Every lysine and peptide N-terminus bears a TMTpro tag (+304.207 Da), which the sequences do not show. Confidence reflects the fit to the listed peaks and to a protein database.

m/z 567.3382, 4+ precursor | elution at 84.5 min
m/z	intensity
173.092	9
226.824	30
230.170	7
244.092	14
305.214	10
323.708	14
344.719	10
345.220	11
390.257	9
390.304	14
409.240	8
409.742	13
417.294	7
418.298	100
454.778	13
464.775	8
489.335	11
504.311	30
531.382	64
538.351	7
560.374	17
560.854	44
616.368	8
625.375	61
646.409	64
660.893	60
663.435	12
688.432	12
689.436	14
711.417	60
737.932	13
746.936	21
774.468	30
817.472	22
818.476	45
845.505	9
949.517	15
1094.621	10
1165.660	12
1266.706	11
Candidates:
1. LIDQATAEIVETAKR [confident]
PTMs: only the fixed ones
Precursor mass error: +2.1 ppm
Matched intensity: 71%
Observed mass: 2265.324 Da
Fragment annotation: 173.092 = internal AT, 226.824 = y3+++, 244.092 = internal DQ, 305.214 = cleaved tag, 390.257 = y4++, 390.304 = a1, 418.298 = b1, 454.778 = y5++, 504.311 = y6++, 531.382 = b2, 560.854 = y7++, 616.368 = y8-H2O++, 625.375 = y8++, 646.409 = b3, 660.893 = y9++, 711.417 = y10++, 737.932 = y11-H2O++, 746.936 = y11++, 774.468 = b4, 845.505 = b5

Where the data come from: Proteins were proteolysed with trypsin. The instrument in this experiment was Orbitrap Fusion Lumos.